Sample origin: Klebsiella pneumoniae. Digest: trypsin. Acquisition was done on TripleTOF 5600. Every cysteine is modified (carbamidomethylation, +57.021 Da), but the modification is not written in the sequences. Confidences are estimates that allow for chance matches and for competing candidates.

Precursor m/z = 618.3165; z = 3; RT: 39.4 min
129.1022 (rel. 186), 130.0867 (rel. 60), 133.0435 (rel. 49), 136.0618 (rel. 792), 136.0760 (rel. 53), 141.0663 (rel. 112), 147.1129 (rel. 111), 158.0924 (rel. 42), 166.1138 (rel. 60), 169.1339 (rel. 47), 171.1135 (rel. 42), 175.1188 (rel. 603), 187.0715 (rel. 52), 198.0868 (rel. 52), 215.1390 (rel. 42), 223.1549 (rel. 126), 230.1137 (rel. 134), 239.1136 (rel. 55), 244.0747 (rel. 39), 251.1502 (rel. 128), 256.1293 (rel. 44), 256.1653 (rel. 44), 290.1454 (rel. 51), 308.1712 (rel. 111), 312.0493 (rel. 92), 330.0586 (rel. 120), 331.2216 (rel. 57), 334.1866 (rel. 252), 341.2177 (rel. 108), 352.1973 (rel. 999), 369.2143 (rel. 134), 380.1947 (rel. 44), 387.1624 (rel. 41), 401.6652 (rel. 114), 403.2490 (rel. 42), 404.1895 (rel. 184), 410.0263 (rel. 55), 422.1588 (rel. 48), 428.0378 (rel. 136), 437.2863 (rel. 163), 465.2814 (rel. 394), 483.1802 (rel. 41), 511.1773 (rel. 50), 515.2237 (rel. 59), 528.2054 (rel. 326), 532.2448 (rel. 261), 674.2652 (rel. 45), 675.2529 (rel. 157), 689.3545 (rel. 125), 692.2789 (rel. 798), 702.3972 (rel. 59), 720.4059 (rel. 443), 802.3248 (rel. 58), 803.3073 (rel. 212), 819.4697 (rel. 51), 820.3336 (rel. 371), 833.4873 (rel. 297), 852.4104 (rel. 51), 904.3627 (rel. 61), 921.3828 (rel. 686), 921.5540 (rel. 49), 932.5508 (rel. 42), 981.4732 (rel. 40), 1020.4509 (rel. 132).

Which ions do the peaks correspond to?
y1 +R 175.1188; y2 +D 290.1454; y3 +N 404.1895; y4 +Q 532.2448; y5 +C 692.2789; y6 +Q 820.3336; y7 +T 921.3828; y8 +V 1020.4509; b2 +IT 215.1390; b3 +H 352.1973; b4 +I 465.2814; b7 +PTG 720.4059; b8 +L 833.4873; b9 +V 932.5508; y1-NH3 158.0924; y3-NH3 387.1624; y4-NH3 515.2237; y5-H2O 674.2652; y5-NH3 675.2529; y6-H2O 802.3248; y6-NH3 803.3073; y6-H2O 2+ 401.6652; y7-NH3 904.3627; b3-H2O 334.1866; b7-H2O 702.3972; a4 437.2863; GL internal 171.1135; HI-CO internal 223.1549; TQ internal 230.1137; TH internal 239.1136; HI internal 251.1502; PTG internal 256.1293; IPTG internal 369.2143; C(cam) immonium 133.0435

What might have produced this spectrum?
ITHIPTGLVTQCQNDR
Chance of being right: 99%

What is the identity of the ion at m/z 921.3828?
The ion at m/z 921.3828 is y7, corresponding to the last 7 residues (TQCQNDR), charge 1+.

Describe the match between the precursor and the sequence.
Theoretical m/z 618.3160; mass error +0.8 ppm.